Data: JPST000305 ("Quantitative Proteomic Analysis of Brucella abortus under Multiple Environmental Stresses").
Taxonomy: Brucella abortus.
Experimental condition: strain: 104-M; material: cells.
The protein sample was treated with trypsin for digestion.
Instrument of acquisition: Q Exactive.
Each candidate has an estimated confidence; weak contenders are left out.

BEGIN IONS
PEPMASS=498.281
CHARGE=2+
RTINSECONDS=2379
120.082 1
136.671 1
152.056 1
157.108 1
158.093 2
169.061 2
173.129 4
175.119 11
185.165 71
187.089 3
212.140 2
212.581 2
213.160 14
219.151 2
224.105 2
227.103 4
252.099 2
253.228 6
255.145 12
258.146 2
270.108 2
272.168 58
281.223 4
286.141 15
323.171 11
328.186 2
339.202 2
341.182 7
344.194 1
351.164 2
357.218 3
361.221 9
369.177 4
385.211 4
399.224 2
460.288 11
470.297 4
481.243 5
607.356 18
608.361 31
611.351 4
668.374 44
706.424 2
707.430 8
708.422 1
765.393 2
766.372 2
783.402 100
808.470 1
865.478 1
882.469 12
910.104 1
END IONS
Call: LVDGLPEPR (firm)
Molecular formula: C44H74N12O14; Bonds covered: 5 of 8; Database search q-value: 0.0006; Protein: Uncharacterized protein (BruAb1_1798, Q57B70); Position in protein: 775-783; Protein's organism: Brucella abortus
Labelled peaks: 157.11 (y1-H2O); 158.09 (y1-NH3); 175.12 (y1); 185.17 (a2); 213.16 (b2); 227.10 (PE internal); 255.15 (y2-NH3); 286.14 (DGL internal); 328.19 (b3); 385.21 (b4); 481.24 (y4-NH3); 611.35 (y5); 668.37 (y6); 765.39 (y7-H2O); 766.37 (y7-NH3); 783.40 (y7); 882.47 (y8)